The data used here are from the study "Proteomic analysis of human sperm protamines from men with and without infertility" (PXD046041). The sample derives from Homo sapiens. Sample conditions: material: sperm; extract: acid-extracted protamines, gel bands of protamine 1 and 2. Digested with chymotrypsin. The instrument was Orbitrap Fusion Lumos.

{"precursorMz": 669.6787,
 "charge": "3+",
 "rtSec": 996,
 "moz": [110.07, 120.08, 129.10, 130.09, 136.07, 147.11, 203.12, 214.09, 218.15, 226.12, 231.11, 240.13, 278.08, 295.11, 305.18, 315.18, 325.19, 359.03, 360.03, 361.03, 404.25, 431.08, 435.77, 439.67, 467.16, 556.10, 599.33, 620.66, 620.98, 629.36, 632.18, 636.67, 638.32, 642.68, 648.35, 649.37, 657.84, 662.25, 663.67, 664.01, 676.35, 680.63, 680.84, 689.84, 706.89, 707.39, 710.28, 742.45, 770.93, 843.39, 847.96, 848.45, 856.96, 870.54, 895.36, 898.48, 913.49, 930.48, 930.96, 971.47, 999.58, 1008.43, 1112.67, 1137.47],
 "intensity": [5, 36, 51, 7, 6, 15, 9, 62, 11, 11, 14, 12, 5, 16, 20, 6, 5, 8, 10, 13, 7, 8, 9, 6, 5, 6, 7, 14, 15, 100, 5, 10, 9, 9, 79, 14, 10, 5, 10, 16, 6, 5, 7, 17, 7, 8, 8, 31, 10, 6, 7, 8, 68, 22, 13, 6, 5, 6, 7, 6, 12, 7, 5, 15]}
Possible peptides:
- FM[Oxidation]GDKDGQLEKLPQVSAK	0.99
Modifications: oxidation on M2; Elemental formula: C87H143N23O29S; Calculated monoisotopic mass: 2006.0143 Da; Precursor error: -0.0 ppm; Intensity explained: 73%; Bond coverage: 14 of 17; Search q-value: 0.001; Organism: Homo sapiens; Precursor neutral mass: 2006.014 Da
What each peak is:
y6+ 629.36
p-CH4SO+++ 648.35
y16++ 856.96
y1-H2O+ 129.10
immonium F 120.08
y7+ 742.45
y8+ 870.54
y3+ 305.18
b12++ 689.84
b2+ 295.11
p-NH3+++ 664.01
b10+ 1137.47
y1+ 147.11
y12++ 649.37
b2-CH4SO+ 231.11
b8+ 895.36
y9+ 999.58
internal-PQ 226.12
y2+ 218.15
p-H2O+++ 663.67
y14++ 770.93
y8++ 435.77
y16-NH3++ 848.45
b6+ 710.28
y13++ isotope 707.39
b17++ 930.96
b9+ 1008.43
y16-H2O++ 847.96
y13++ 706.89
y4+ 404.25
b12-H2O++ 680.84
y1-NH3+ 130.09
y17++ 930.48
b8-NH3++ 439.67
y6++ 315.18
y17-CH4SO++ 898.48
y10+ 1112.67
internal-PQV 325.19
b4+ 467.16